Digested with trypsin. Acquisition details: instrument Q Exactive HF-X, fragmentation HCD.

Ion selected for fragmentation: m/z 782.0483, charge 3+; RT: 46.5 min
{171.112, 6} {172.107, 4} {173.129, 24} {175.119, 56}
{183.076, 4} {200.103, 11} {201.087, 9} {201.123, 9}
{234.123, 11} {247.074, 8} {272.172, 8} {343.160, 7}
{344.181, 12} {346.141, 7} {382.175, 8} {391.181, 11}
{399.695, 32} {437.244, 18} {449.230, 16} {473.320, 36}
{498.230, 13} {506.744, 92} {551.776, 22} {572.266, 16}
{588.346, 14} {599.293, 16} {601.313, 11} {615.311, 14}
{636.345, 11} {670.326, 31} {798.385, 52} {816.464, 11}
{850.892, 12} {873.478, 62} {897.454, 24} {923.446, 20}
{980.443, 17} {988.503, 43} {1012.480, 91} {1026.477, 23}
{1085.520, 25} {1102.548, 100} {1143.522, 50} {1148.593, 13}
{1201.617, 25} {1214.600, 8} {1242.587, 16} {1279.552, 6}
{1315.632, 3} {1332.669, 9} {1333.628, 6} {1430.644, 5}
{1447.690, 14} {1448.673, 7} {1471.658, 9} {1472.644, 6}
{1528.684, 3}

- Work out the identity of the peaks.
  m/z 172.107: y3-NH3++
m/z 183.076: int EA-H2O
m/z 200.103: int AQ
m/z 201.087: int EA
m/z 247.074: int DM
m/z 343.160: int QVD
m/z 346.141: int VDM
m/z 391.181: b7-NH3++
m/z 399.695: b7++
m/z 437.244: y8++
m/z 449.230: b8++
m/z 473.320: y4+
m/z 498.230: b9-NH3++
m/z 506.744: b9++
m/z 551.776: y10++
m/z 572.266: b10++
m/z 588.346: y5+
m/z 599.293: b5+
m/z 601.313: y11++
m/z 670.326: b6+
m/z 798.385: b7+
m/z 816.464: y7+
m/z 873.478: y8+
m/z 897.454: b8+
m/z 988.503: y9+
m/z 1012.480: b9+
m/z 1085.520: y10-NH3+
m/z 1102.548: y10+
m/z 1143.522: b10+
m/z 1201.617: y11+
m/z 1214.600: a11+
m/z 1242.587: b11+
m/z 1315.632: y12-NH3+
m/z 1332.669: y12+
m/z 1447.690: y13+
m/z 1471.658: b13+
m/z 1528.684: b14+

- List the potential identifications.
  NQREAAQVDMVNDGVEDLRGK (almost certain, 99%)

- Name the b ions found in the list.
  b5, b6, b7, b8, b9, b10, b11, b13 and b14.

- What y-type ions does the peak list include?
  y4, y5, y7, y8, y9, y10, y11, y12 and y13.

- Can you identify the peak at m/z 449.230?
  The ion b8++ gives the peak at m/z 449.230; it corresponds to the first 8 residues (NQREAAQV), charge 2+.

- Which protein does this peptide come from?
  Glutathione S-transferase P 2 (Gstp2, P46425), residues 83 to 103.